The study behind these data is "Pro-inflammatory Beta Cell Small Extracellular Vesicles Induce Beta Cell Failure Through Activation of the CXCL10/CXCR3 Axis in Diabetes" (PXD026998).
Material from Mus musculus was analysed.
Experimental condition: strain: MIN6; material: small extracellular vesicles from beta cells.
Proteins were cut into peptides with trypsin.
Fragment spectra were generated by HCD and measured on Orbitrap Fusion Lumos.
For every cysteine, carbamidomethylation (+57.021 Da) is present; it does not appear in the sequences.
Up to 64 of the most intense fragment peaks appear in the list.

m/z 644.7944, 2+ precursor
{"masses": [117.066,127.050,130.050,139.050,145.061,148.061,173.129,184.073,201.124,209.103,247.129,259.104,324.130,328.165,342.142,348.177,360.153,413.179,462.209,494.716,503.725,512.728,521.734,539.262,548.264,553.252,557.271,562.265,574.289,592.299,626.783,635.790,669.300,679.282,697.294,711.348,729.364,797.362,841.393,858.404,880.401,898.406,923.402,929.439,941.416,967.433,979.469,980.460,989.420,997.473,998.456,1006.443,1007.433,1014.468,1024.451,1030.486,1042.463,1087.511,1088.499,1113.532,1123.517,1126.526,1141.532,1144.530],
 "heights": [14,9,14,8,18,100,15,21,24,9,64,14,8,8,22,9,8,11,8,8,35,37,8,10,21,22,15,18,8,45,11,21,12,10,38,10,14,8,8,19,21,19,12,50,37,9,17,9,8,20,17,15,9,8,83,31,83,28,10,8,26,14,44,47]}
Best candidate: GSGGTAEHPFTVE
Match confidence: 99%
Modified residues: none
Chemical formula: C55H81N15O21
Share of listed intensity explained: 77%
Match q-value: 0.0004
Protein match: Alpha-2-macroglobulin (A2M, Q7SIH1)
Measured neutral mass: 1287.574 Da
Order taken from the database: G1-S2, P9-F10
Peak assignments:
148.061,y1 +E
247.129,y2 +V
348.177,y3 +T
592.299,y5 +PF
729.364,y6 +H
858.404,y7 +E
929.439,y8 +A
1030.486,y9 +T
1087.511,y10 +G
1144.530,y11 +G
145.061,b2 +GS
259.104,b4 +GG
360.153,b5 +T
697.294,b8 +AEH
941.416,b10 +PF
1042.463,b11 +T
521.734,b11²⁺
1141.532,b12 +V
130.050,y1-H2O
574.289,y5-H2O
711.348,y6-H2O
1126.526,y11-H2O
127.050,b2-H2O
184.073,b3-H2O
342.142,b5-H2O
413.179,b6-H2O
679.282,b8-H2O
923.402,b10-H2O
462.209,b10-H2O²⁺
1024.451,b11-H2O
512.728,b11-H2O²⁺
1123.517,b12-H2O
562.265,b12-H2O²⁺
117.066,a2
669.300,a8
1014.468,a11
1113.532,a12
635.790,prec-H2O²⁺
173.129,int. TV-CO
201.124,int. TV